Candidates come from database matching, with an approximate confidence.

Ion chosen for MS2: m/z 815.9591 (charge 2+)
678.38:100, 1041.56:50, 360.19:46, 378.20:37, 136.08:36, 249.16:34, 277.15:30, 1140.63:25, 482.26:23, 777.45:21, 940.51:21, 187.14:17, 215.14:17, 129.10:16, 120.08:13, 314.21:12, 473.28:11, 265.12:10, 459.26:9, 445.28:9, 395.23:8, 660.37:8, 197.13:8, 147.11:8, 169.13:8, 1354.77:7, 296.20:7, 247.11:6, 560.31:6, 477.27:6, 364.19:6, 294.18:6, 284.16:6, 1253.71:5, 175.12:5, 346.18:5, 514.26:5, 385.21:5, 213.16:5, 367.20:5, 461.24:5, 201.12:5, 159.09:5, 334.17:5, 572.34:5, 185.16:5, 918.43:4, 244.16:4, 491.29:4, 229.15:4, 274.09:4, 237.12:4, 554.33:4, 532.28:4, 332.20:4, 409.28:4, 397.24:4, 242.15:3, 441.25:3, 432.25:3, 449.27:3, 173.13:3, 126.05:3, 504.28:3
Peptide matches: {"LYTLVTYVPVSTFK": "near certain"}
Precursor error: +1.1 ppm | Cleavages seen: 11 of 13 | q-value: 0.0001 | Taxon: Aedes aegypti | Order not fixed by the main ion series: L1-Y2, P9-V10
Labelled peaks: y(1) = 147.11, y(2) = 294.18, y(3) = 395.23, y(4) = 482.26, y(6) = 678.38, y(7) = 777.45, y(8) = 940.51, y(9) = 1041.56, y(10) = 1140.63, y(11) = 1253.71, b(2) = 277.15, b(3) = 378.20, b(4) = 491.29, y(1)-H2O = 129.10, y(6)-H2O = 660.37, b(3)-H2O = 360.19, b(4)-H2O = 473.28, b(5)-H2O = 572.34, a(2) = 249.16, int VP-CO = 169.13, int VT-CO = 173.13, int LV-CO = 185.16, int TL-CO = 187.14, int VP = 197.13, int VT = 201.12, int LV = 213.16, int TL = 215.14, int YT-CO = 237.12, int YT-H2O = 247.11, int YT = 265.12, int PVS = 284.16, int VPV = 296.20, int TLV = 314.21, int VTY-H2O = 346.18, int VTY = 364.19, int PVST = 385.21, int YVPV = 459.26, int TYVP = 461.24, int YTLV = 477.27, imm. F = 120.08, imm. Y = 136.08

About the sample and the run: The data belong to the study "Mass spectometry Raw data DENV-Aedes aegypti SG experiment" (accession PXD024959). Species listed for the study: Aedes aegypti and Dengue virus. Protein digestion was performed with trypsin.